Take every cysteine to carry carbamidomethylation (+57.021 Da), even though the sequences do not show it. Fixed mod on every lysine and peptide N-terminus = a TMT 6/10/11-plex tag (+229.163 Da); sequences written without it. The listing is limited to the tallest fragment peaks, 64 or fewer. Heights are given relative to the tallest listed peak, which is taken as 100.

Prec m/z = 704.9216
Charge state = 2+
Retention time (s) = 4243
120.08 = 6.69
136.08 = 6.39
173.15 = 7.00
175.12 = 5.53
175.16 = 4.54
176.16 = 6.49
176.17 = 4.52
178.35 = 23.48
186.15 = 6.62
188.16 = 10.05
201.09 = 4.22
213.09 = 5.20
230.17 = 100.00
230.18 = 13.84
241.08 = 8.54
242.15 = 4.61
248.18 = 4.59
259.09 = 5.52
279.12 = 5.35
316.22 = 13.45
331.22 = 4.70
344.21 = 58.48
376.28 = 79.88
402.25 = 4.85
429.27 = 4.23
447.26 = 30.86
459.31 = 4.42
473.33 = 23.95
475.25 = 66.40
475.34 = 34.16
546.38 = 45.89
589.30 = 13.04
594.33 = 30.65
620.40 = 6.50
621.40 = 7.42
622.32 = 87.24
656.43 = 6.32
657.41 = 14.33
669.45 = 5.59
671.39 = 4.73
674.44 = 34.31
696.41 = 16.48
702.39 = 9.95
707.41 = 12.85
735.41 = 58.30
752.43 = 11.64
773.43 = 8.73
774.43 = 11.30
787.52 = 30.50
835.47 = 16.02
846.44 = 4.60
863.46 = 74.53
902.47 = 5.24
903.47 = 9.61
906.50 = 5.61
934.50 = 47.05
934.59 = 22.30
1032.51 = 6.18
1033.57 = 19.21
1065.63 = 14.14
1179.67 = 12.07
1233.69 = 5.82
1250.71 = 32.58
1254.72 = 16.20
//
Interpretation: NMFLQAVK
Reliability: 99%
Mods: only the fixed ones | Chemical formula: C59[13C]8H111N13[15N]2O15S | Calculated monoisotopic mass: 1407.8314 Da | Precursor error: -1.9 ppm | Matched intensity: 74% | Residues the ladder does not order: none
Ion assignments: imm(F) = 120.08, intact tag = 230.17, int LQ = 242.15, int MF = 279.12, a1 = 316.22, b1 = 344.21, y1 = 376.28, a2 = 447.26, b2 = 475.25, y2 = 475.34, y3 = 546.38, a3 = 594.33, b3 = 622.32, y4-H2O = 656.43, y4-NH3 = 657.41, y4 = 674.44, precursor-NH3²⁺ = 696.41, a4 = 707.41, b4 = 735.41, y5 = 787.52, a5 = 835.47, b5-NH3 = 846.44, b5 = 863.46, a6 = 906.50, b6 = 934.50, y6 = 934.59, b7 = 1033.57, y7 = 1065.63

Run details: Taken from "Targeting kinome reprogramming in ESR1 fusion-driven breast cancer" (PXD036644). Organisms in this study: Homo sapiens and Mus musculus. Conditions of this sample: material: patient-derived xenograft tumor; clinical group: ER-positive breast cancer; fraction: 05. The digesting enzyme was trypsin. Mass spectrometer: LTQ Orbitrap. Fragmentation method: HCD.